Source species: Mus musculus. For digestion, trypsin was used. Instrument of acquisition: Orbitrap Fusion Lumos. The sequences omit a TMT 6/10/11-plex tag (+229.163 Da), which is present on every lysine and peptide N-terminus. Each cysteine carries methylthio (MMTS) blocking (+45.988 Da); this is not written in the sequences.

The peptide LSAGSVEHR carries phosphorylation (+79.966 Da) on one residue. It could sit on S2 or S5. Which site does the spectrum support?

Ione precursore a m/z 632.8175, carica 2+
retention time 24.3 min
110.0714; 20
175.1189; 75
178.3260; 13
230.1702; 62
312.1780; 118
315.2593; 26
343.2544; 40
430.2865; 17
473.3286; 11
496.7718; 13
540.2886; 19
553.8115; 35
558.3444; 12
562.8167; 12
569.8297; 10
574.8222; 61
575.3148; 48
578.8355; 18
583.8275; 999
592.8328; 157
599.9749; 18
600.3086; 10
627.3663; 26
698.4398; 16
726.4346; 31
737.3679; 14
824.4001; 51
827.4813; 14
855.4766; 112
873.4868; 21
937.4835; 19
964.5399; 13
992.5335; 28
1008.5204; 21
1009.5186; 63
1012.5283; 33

The ion evidence from b2 at 430.2865 and b4 at 558.3444 matches a modified S5 and not a modification on S2. The modification is placed on S5, which gives LSAGS[Phospho]VEHR.

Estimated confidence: 99%
Peak labels:
precursor-98^2+ 583.8275
y2 312.1780
b7-98 855.4766
y1 175.1189
tag ion 230.1702
b1 343.2544
b6-98 726.4346
b8-98 992.5335
b5-98 627.3663
a1 315.2593
Imm-H 110.0714
y4 540.2886
b2 430.2865
y7-98 737.3679
b8-98^2+ 496.7718
b4 558.3444
a3 473.3286